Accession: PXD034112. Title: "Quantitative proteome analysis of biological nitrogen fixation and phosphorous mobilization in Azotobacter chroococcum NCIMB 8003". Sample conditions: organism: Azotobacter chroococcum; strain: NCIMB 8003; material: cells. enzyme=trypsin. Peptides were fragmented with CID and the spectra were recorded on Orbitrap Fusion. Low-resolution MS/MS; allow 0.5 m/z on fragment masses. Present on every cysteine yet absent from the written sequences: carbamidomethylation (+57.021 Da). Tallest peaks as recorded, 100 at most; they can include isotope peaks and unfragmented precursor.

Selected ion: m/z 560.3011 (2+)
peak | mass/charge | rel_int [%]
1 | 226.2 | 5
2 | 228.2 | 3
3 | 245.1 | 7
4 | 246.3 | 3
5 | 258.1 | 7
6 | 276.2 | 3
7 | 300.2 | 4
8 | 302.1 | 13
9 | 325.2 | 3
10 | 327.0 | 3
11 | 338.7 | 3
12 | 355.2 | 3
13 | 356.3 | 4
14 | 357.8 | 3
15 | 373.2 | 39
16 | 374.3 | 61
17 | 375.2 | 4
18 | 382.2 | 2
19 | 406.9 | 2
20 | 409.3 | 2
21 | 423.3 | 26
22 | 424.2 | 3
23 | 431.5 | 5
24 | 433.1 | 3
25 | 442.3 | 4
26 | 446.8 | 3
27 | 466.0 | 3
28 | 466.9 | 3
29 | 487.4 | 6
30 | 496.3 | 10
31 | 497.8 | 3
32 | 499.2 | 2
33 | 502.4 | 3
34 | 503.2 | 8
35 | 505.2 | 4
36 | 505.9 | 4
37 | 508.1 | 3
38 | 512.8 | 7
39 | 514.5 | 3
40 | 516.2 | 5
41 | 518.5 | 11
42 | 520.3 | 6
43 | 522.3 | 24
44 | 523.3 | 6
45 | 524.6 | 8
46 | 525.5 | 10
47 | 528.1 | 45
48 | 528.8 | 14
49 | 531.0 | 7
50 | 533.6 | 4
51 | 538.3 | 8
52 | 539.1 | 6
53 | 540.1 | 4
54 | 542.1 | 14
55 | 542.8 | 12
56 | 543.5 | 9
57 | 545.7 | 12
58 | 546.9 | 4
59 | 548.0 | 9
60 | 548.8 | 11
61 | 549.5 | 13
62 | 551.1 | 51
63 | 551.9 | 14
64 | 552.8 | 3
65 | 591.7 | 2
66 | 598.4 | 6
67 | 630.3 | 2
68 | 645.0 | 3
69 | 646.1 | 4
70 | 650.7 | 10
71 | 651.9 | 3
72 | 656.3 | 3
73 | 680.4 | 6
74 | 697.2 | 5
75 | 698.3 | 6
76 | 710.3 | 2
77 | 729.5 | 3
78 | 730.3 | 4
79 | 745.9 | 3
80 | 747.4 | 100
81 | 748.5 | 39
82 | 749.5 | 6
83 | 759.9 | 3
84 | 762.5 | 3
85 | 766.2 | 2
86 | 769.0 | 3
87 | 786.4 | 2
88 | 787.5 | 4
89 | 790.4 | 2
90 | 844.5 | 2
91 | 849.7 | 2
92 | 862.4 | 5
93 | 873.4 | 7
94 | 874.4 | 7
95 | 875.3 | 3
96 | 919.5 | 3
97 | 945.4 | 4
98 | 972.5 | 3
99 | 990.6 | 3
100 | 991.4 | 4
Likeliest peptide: AGEDPKVFTR, 99%
Modifications: none
Elemental formula: C49H78N14O16
Precursor error: +13.9 ppm
Cleavages seen: 7 of 9
Neutral mass: 1118.588 Da
Order not shown by the fragments: A1-G2, T9-R10
Identified fragments: 276.2 y2; 355.2 b4-H2O; 373.2 b4; 374.3 y6²⁺; 423.3 y3; 424.2 y3 isotope; 496.3 y8²⁺; 522.3 y4; 523.3 y4 isotope; 551.1 precursor-H2O²⁺; 598.4 b6; 650.7 y5; 680.4 b7-NH3; 729.5 y6-H2O; 747.4 y6; 748.5 y6 isotope; 862.4 y7